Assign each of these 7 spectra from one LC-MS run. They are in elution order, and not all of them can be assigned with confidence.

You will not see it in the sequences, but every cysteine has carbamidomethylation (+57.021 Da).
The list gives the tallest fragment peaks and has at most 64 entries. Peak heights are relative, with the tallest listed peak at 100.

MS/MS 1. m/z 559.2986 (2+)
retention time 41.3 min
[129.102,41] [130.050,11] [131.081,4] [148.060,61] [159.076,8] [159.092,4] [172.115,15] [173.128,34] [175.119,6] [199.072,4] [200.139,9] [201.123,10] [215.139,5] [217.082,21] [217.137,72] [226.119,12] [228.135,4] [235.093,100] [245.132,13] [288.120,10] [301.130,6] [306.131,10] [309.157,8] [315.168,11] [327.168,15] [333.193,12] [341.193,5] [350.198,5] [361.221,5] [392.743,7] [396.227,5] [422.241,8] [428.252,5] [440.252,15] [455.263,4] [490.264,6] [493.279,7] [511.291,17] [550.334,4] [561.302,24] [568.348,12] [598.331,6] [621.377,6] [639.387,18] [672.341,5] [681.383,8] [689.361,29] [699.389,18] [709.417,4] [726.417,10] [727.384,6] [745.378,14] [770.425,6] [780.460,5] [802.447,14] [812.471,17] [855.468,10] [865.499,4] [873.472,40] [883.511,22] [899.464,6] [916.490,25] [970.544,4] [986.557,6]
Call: MIKPQTLASE
Assignment confidence: almost certain
PTMs: none; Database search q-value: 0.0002; From protein: Peroxiredoxin-like 2A (PRXL2A, Q9BRX8)
What each peak is: 148.060 -> y1, 235.093 -> y2, 306.131 -> y3, 745.378 -> y7, 873.472 -> y8, 986.557 -> y9, 245.132 -> b2, 699.389 -> b6, 350.198 -> b6++, 812.471 -> b7, 883.511 -> b8, 970.544 -> b9, 130.050 -> y1-H2O, 217.082 -> y2-H2O, 288.120 -> y3-H2O, 855.468 -> y8-H2O, 681.383 -> b6-H2O, 341.193 -> b6-H2O++, 865.499 -> b8-H2O, 217.137 -> a2, 131.081 -> internal AS-CO, 159.076 -> internal AS, 215.139 -> internal TL, 226.119 -> internal PQ, 309.157 -> internal PQT-H2O, 327.168 -> internal PQT, 440.252 -> internal PQTL, 455.263 -> internal KPQT, 511.291 -> internal PQTLA

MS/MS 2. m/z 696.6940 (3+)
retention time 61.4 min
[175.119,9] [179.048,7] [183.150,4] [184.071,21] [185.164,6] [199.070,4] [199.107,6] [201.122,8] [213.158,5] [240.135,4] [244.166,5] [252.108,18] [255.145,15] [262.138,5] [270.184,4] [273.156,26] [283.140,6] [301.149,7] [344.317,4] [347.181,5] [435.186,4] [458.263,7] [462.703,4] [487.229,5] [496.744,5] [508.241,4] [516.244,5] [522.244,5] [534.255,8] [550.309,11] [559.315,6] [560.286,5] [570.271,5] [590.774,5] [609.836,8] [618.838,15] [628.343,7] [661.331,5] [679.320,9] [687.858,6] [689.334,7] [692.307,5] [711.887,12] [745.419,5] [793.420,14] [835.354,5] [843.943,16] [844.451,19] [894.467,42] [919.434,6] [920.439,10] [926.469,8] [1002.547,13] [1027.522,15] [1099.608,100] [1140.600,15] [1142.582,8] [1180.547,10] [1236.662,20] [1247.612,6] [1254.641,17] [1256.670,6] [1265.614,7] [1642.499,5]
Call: GSGVTTYSVHPGTVQSE[Methyl]LVR
Assignment confidence: less likely
What each peak is: 175.119 -> y1, 745.419 -> y6, 1002.547 -> y9, 1099.608 -> y10, 550.309 -> y10++, 1236.662 -> y11, 618.838 -> y11++, 711.887 -> y13++, 793.420 -> y14++, 843.943 -> y15++, 894.467 -> y16++, 301.149 -> b4, 609.836 -> y11-H2O++, 184.071 -> b3-H2O, 283.140 -> b4-H2O, 273.156 -> a4, 185.164 -> internal LV-CO, 201.122 -> internal VT, 213.158 -> internal LV, 487.229 -> internal YSVH, 844.451 -> y15++ isotope

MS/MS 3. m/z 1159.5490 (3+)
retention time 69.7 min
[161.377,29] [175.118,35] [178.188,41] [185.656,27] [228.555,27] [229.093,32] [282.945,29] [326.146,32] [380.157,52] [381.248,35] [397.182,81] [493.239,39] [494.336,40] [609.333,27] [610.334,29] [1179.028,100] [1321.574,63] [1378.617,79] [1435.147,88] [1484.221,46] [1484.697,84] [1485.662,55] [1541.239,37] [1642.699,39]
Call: NNPAIVIIGNNGQIHYDHQN[Deamidated]DGASQALASCQR
Assignment confidence: about even
Close rivals: NNPAIVIIGNNGQIHYDHQNDGASQALASCQ[Deamidated]R - less likely; NNPAIVIIGNNGQIHYDHQNDGASQ[Deamidated]ALASCQR - less likely
Localization is not certain.
What each peak is for the leading candidate: 175.118 -> y1, 1378.617 -> y13, 1179.028 -> y21++, 1321.574 -> y24++, 1484.221 -> y27++, 229.093 -> b2, 326.146 -> b3, 397.182 -> b4, 609.333 -> b6, 380.157 -> b4-NH3, 493.239 -> b5-NH3, 381.248 -> internal PAIV, 494.336 -> internal PAIVI

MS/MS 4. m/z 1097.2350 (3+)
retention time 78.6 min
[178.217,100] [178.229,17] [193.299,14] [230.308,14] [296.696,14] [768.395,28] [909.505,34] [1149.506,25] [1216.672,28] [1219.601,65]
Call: KHISPAFQPPLPPTDGSTVVPAGPEPPPQSSR picked at isotope +1
Assignment confidence: about even
What each peak is: 768.395 -> y7, 1219.601 -> y12, 909.505 -> b8, 1216.672 -> b11

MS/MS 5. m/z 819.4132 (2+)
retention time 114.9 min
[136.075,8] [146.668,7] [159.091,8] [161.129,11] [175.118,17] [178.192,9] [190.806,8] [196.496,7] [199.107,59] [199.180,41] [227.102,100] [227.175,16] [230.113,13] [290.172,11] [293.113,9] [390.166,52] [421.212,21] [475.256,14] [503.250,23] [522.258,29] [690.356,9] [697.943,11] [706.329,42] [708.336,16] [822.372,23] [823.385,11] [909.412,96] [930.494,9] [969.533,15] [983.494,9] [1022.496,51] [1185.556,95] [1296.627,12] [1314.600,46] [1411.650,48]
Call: ILPEYLSNWTME[Methyl]K
Assignment confidence: more likely than not
Close rivals: ILPEYLSNWTMEK[Methyl] - less likely
Localization is not certain.
From protein: Apoptosis-inducing factor 1, mitochondrial (AIFM1, O95831)
What each peak is for the leading candidate: 290.172 -> y2, 421.212 -> y3, 522.258 -> y4, 708.336 -> y5, 822.372 -> y6, 909.412 -> y7, 1022.496 -> y8, 1185.556 -> y9, 1314.600 -> y10, 1411.650 -> y11, 706.329 -> y11++, 227.175 -> b2, 930.494 -> b8, 199.180 -> a2, 199.107 -> internal PE-CO, 227.102 -> internal PE, 293.113 -> internal EY, 390.166 -> internal PEY, 503.250 -> internal LPEY, 136.075 -> immonium Y, 159.091 -> immonium W

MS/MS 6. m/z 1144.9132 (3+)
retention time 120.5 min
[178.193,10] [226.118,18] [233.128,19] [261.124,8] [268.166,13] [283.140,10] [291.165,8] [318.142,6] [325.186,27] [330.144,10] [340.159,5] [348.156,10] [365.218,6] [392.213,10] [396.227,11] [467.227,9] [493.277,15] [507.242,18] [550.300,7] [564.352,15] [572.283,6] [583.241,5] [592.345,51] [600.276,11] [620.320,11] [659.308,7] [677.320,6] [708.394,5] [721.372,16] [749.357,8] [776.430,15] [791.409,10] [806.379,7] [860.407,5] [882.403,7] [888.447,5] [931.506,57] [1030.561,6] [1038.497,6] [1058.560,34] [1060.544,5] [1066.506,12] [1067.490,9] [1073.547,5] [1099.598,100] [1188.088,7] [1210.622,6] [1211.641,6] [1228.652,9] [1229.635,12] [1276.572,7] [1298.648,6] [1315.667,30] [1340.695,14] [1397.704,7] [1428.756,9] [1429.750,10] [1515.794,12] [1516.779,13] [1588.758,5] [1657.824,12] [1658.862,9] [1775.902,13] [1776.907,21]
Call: PVAPQVPSPGGAPGQGPYPYSLSEPAPLTLDTSGK
Assignment confidence: highly likely
PTMs: none
What each peak is: 291.165 -> y3, 392.213 -> y4, 507.242 -> y5, 620.320 -> y6, 721.372 -> y7, 931.506 -> y9, 1099.598 -> y11, 550.300 -> y11++, 1228.652 -> y12, 1315.667 -> y13, 1428.756 -> y14, 1515.794 -> y15, 1775.902 -> y17, 888.447 -> y17++, 1188.088 -> y23++, 268.166 -> b3, 365.218 -> b4, 493.277 -> b5, 592.345 -> b6, 776.430 -> b8, 1058.560 -> b12, 1340.695 -> b15, 1397.704 -> b16, 1657.824 -> b18, 1210.622 -> y12-H2O, 1298.648 -> y13-NH3, 564.352 -> a6, 1030.561 -> a12, 226.118 -> internal PQ, 233.128 -> internal PY-CO, 261.124 -> internal PY, 283.140 -> internal PGQ, 318.142 -> internal GPY, 325.186 -> internal PQV, 330.144 -> internal PYS-H2O, 340.159 -> internal PGQG, 348.156 -> internal PYS, 467.227 -> internal PSPGGA, 600.276 -> internal PGQGPY, 1429.750 -> y14 isotope, 1776.907 -> y17 isotope

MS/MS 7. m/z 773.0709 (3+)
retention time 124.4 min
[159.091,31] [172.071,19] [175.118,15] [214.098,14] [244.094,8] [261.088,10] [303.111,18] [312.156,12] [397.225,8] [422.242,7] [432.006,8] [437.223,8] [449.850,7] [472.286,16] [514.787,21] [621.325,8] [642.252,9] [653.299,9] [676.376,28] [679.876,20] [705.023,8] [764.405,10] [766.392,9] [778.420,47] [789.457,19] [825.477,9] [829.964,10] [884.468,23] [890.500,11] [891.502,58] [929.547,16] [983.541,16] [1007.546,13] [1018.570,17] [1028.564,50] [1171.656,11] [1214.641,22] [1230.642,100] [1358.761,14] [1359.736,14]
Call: NGMENLLSVKPDQTLGFPSLR picked at isotope +1
Assignment confidence: almost certain
PTMs: none; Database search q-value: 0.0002; From protein: Transient receptor potential cation channel subfamily M member 1 (TRPM1, Q7Z4N2)
What each peak is: 175.118 -> y1, 472.286 -> y4, 676.376 -> y6, 789.457 -> y7, 890.500 -> y8, 1018.570 -> y9, 1230.642 -> y11, 679.876 -> y12++, 1007.546 -> y18++, 172.071 -> b2, 303.111 -> b3, 764.405 -> y14-NH3++, 642.252 -> b6-NH3, 244.094 -> internal EN, 261.088 -> internal ME, 891.502 -> y8 isotope

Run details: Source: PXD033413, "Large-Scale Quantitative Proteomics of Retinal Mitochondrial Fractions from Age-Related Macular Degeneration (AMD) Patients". Material from Homo sapiens was analysed. Experimental condition: material: retinal pigment epithelium, organelle-enriched fraction; clinical group: early AMD (Minnesota Grading System stage 2). The protein sample was treated with trypsin for digestion. The measurements were made on Orbitrap Fusion Lumos.